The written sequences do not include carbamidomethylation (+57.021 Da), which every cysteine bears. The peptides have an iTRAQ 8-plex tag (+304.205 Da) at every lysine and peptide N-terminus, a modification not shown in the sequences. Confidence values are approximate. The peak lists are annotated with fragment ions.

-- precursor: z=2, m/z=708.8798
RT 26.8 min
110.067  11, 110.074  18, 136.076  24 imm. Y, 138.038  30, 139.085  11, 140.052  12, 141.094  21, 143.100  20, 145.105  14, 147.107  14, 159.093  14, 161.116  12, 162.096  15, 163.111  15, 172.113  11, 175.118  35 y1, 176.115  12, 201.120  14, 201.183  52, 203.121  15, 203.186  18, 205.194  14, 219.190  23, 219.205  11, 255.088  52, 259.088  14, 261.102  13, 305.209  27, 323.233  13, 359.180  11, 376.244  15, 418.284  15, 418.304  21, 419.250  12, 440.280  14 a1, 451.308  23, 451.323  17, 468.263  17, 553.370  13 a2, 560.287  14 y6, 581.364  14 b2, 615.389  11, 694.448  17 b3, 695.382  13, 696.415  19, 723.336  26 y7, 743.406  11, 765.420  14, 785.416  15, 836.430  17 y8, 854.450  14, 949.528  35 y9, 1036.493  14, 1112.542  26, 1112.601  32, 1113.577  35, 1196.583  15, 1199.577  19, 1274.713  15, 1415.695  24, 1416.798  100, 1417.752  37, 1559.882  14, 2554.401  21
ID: YLIYVGGGDR
Certainty: 0.99
Alternative assignments: n/a
Calculated monoisotopic mass: 1415.7716 Da; Precursor mass error: -18.7 ppm; Matched intensity: 16%; Measured neutral mass: 1415.745 Da; Order taken from the database: V5-D9

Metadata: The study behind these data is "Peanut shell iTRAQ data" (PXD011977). Source organism: Arachis hypogaea. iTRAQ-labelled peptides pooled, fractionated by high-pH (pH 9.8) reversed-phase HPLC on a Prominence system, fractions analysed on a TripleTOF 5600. Digestion enzyme: trypsin. The mass spectrometer was TripleTOF 5600.